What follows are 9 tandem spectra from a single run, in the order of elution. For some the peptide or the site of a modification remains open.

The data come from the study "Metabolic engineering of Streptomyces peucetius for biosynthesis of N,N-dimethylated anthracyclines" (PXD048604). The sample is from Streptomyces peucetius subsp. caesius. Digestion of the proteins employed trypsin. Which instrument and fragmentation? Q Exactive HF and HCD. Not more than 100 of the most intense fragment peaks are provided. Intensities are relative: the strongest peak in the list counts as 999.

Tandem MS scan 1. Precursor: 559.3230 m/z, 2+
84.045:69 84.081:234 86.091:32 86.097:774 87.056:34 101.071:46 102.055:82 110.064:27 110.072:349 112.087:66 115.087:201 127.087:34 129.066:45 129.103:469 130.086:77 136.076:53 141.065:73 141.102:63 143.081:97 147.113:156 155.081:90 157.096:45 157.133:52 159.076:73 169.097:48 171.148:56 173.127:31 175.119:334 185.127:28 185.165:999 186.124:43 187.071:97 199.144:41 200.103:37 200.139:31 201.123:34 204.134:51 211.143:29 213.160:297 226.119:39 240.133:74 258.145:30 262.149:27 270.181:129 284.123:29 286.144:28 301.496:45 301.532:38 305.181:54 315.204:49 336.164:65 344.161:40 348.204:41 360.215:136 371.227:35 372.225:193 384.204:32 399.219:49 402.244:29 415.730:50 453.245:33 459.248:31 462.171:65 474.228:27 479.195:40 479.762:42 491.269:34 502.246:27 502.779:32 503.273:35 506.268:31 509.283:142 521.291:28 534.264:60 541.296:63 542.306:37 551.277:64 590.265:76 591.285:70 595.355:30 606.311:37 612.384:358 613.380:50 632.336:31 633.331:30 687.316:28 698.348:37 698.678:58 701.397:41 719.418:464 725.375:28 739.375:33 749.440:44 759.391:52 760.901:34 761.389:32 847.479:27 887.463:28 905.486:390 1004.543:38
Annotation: 147.113: y1+ +K; 315.204: y3+ +PA; 372.225: y4+ +G; 509.283: y5+ +H; 719.418: y7+ +PL; 360.215: y7++; 905.486: y9+ +GE; 453.245: y9++; 1004.543: y10+ +V; 502.779: y10++; 213.160: b2+ +LV; 270.181: b3+ +G; 399.219: b4+ +E; 129.103: y1-H2O+; 130.086: y1-NH3+; 200.139: y2-H2O+; 201.123: y2-NH3+; 415.730: y8-H2O++; 887.463: y9-H2O+; 185.165: a2+; 371.227: a4+; 127.087: internal GP-CO; 141.102: internal PA-CO; 155.081: internal GP; 157.096: internal VG; 159.076: internal GE-CO; 169.097: internal PA; 187.071: internal GE; 211.143: internal PL; 226.119: internal GPA; 284.123: internal GEP; 348.204: internal PLH; 84.045: immonium E-H2O; 84.081: immonium K-NH3; 86.097: immonium L/I; 102.055: immonium E; 110.072: immonium H
Peptide matches:
1. LVGEPLHGPAK [0.99]
Molecular formula: C51H84N14O14

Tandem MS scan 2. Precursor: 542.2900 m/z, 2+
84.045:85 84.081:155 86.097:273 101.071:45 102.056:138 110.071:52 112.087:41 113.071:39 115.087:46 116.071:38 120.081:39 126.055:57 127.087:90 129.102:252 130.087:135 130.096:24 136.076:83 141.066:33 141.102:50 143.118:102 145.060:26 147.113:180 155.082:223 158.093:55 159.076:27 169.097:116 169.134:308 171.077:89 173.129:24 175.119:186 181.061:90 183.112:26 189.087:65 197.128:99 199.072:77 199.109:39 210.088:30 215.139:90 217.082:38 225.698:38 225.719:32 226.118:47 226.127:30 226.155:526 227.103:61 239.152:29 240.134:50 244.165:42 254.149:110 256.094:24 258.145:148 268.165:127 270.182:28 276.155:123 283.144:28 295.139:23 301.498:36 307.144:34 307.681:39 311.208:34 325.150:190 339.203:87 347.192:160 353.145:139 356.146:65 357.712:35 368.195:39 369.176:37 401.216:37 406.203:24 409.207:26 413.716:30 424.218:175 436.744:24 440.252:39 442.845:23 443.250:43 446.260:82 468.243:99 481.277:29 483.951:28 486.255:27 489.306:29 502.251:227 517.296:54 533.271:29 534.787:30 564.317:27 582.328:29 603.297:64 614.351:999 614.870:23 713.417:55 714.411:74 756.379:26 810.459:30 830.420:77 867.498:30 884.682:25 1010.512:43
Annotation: 147.113: y1+ +K; 276.155: y2+ +E; 347.192: y3+ +A; 446.260: y4+ +V; 517.296: y5+ +A; 614.351: y6+ +P; 307.681: y6++; 713.417: y7+ +V; 867.498: y9+ +GP; 217.082: b2+ +ES; 129.102: y1-H2O+; 130.087: y1-NH3+; 258.145: y2-H2O+; 199.072: b2-H2O+; 256.094: b3-H2O+; 353.145: b4-H2O+; 102.056: a1+; 189.087: a2+; 254.149: internal GPV; 268.165: internal VPA; 339.203: internal PAVA; 468.243: internal PAVAE; 84.045: immonium E-H2O; 84.081: immonium K-NH3
Peptide matches:
1. ESGPVPAVAEK [0.99]
Molecular formula: C47H78N12O17

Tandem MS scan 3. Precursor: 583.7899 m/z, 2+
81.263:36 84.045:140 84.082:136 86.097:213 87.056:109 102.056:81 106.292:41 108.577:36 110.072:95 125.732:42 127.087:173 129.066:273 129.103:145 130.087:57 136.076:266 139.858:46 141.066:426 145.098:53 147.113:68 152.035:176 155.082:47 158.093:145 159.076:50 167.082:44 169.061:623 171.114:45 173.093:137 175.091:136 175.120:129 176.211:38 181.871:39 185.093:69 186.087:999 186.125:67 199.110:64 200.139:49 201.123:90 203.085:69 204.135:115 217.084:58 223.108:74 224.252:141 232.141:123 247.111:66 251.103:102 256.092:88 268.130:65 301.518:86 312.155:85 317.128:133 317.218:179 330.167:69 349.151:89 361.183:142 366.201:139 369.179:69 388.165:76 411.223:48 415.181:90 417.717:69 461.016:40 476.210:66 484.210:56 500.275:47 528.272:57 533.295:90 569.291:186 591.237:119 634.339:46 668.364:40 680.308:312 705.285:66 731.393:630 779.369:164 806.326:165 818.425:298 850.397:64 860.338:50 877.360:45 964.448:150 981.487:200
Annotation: 147.113: y1+ +K; 204.135: y2+ +G; 317.218: y3+ +L; 533.295: y5+ +SE; 634.339: y6+ +T; 731.393: y7+ +P; 366.201: y7++; 818.425: y8+ +S; 981.487: y9+ +Y; 186.087: b2+ +GQ; 349.151: b3+ +Y; 129.103: y1-H2O+; 130.087: y1-NH3+; 186.125: y2-H2O+; 169.061: b2-NH3+; 158.093: a2+; 167.082: internal SP-H2O; 171.114: internal LG; 185.093: internal SP; 199.110: internal PT; 217.084: internal SE; 223.108: internal YS-CO; 251.103: internal YS; 312.155: internal SEL-H2O; 330.167: internal SEL; 415.181: internal PTSE; 476.210: internal QYSP; 84.045: immonium E-H2O; 84.082: immonium K-NH3; 86.097: immonium L/I; 102.056: immonium E; 136.076: immonium Y
Peptide matches:
1. GQYSPTSELGK [0.99]
Molecular formula: C50H79N13O19

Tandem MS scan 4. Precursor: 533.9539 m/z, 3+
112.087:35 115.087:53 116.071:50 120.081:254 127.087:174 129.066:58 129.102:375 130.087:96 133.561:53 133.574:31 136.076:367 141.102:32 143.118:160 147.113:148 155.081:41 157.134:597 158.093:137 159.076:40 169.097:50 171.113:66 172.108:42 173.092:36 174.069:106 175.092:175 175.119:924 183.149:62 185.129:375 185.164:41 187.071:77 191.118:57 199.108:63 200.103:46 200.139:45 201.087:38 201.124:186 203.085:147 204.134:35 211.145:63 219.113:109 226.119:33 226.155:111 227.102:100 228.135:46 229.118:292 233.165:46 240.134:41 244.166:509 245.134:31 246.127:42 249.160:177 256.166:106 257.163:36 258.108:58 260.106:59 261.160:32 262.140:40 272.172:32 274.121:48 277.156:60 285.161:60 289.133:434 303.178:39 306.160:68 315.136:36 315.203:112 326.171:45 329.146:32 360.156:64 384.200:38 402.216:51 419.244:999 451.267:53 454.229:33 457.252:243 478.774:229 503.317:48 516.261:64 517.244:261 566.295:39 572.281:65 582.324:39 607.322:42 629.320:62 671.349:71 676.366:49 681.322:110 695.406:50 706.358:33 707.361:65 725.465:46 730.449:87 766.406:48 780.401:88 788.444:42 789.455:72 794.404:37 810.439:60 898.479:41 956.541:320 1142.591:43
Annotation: 147.113: y1+ +K; 262.140: y2+ +D; 503.317: y4+ +KL; 730.449: y6+ +VQ; 956.541: y8+ +PE; 478.774: y8++; 607.322: y11++ +AGE; 185.129: b2+ +AL; 256.166: b3+ +A; 129.102: y1-H2O+; 130.087: y1-NH3+; 157.134: a2+
Peptide matches:
1. ALAMAGEPEVQKLDK [0.99]
Molecular formula: C69H118N18O23S

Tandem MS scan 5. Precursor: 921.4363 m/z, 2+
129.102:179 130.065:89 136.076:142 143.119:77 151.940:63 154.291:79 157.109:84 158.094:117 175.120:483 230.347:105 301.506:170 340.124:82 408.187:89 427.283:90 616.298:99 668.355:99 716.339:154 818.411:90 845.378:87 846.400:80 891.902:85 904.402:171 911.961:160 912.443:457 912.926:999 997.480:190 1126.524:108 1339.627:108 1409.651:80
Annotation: 175.120: y1+ +R; 716.339: y6+; 845.378: y7+ +E; 997.480: b9+; 1126.524: b10+ +E; 157.109: y1-H2O+; 158.094: y1-NH3+; 408.187: y3-NH3+; 912.443: precursor-H2O++; 912.926: precursor-NH3++; 136.076: immonium Y
Peptide matches:
1. RLNSGGPWEESFGYSR [0.60]
2. other [0.40]

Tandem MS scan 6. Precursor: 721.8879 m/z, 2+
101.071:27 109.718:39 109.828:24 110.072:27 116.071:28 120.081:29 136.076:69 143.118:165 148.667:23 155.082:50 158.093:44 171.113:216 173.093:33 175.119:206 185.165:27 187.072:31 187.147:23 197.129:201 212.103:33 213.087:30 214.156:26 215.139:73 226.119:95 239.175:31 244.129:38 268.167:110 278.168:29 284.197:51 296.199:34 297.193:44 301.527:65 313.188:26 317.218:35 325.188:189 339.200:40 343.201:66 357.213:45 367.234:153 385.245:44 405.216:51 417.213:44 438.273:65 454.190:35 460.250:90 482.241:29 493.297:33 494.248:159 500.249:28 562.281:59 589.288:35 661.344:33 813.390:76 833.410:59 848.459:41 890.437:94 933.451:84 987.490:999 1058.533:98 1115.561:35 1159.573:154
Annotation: 175.119: y1+ +R; 460.250: y4+ +GLD; 589.288: y5+ +E; 833.410: y7+ +PF; 417.213: y7++; 890.437: y8+ +G; 987.490: y9+ +P; 494.248: y9++; 1058.533: y10+ +A; 1159.573: y11+ +T; 171.113: b2+ +AV; 284.197: b3+ +I; 385.245: b4+ +T; 158.093: y1-NH3+; 367.234: b4-H2O+; 438.273: b5-H2O+; 143.118: a2+; 155.082: internal PG; 173.093: internal TA; 187.072: internal EG; 197.129: internal IT-H2O; 215.139: internal IT; 226.119: internal APG; 120.081: immonium F
Peptide matches:
1. AVITAPGPFEGLDR [0.99]
Molecular formula: C65H103N17O20

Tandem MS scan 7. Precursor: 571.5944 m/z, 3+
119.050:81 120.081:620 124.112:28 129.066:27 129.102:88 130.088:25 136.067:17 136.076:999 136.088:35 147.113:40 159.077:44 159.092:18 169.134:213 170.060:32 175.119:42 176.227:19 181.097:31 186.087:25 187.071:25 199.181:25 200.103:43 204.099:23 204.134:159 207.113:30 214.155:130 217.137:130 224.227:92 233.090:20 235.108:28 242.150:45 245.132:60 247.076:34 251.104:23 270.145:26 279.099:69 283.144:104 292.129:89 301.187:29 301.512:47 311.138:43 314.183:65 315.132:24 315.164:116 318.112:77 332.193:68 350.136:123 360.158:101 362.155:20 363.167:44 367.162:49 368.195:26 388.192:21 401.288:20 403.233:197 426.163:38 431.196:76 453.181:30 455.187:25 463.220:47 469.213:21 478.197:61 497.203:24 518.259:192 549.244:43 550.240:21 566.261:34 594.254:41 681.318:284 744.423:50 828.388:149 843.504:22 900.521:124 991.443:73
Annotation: 147.113: y1+ +K; 204.134: y2+ +G; 332.193: y3+ +Q; 403.233: y4+ +A; 518.259: y5+ +D; 681.318: y6+ +Y; 828.388: y7+ +F; 991.443: y8+ +Y; 245.132: b2+ +LM; 360.158: b3+ +D; 431.196: b4+ +A; 594.254: b5+ +Y; 129.102: y1-H2O+; 130.088: y1-NH3+; 314.183: y3-H2O+; 315.164: y3-NH3+; 217.137: a2+; 566.261: a5+; 159.077: internal DA-CO; 186.087: internal QG; 187.071: internal DA; 200.103: internal AQ; 207.113: internal AY-CO; 235.108: internal AY; 247.076: internal MD; 251.104: internal YD-CO; 279.099: internal YD; 283.144: internal YF-CO; 292.129: internal YQ; 311.138: internal YF; 315.132: internal DAQ; 318.112: internal MDA; 350.136: internal DAY; 363.167: internal AYQ; 426.163: internal FYD; 478.197: internal DAYQ; 497.203: internal FYDA; 120.081: immonium F; 136.076: immonium Y
Peptide matches:
1. LMDAYQYFYDAQGK [0.99]
Molecular formula: C79H109N17O24S

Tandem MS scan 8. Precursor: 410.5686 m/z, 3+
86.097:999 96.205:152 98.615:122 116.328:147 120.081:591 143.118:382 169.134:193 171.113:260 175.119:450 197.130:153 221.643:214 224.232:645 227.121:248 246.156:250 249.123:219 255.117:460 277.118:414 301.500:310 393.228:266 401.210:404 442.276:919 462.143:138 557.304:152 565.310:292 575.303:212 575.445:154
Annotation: 175.119: y1+ +R; 246.156: y2+ +A; 442.276: y4+ +PV; 221.643: y4++; 557.304: y5+ +D; 171.113: b2+ +AV; 143.118: a2+; 169.134: internal PV-CO; 197.130: internal PV; 249.123: internal FE-CO; 277.118: internal FE; 86.097: immonium L/I; 120.081: immonium F
Peptide matches:
1. AVFELIDPVAR [0.99]
Molecular formula: C57H92N14O16

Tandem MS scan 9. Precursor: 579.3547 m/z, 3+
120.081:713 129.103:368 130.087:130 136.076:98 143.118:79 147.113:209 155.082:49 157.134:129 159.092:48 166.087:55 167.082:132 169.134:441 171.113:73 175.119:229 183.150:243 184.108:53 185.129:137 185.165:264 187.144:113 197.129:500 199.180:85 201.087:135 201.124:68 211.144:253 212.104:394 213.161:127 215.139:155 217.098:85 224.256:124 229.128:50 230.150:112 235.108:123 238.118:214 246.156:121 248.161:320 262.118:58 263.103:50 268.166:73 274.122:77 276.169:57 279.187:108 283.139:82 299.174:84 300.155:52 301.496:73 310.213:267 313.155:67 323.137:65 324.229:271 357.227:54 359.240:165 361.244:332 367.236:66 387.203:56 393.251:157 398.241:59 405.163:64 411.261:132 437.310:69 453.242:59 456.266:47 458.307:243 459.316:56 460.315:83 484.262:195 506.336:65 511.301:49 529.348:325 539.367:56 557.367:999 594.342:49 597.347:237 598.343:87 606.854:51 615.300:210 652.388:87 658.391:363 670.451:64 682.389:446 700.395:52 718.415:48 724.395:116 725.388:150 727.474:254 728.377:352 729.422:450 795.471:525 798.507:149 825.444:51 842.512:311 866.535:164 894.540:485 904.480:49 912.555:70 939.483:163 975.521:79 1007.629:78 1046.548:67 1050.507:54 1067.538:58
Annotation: 175.119: y1+ +R; 246.156: y2+ +A; 359.240: y3+ +L; 458.307: y4+ +V; 529.348: y5+ +A; 658.391: y6+ +E; 729.422: y7+ +A; 842.512: y8+ +L; 201.124: b2+ +VT; 357.227: b3+ +R; 682.389: b6+ +PLD; 795.471: b7+ +L; 398.241: b7++; 894.540: b8+ +V; 1007.629: b9+ +L; 229.128: y2-NH3+; 300.155: internal EAV
Peptide matches:
1. VTRPLDLVLAEAVLAR [0.99]
Molecular formula: C78H138N22O22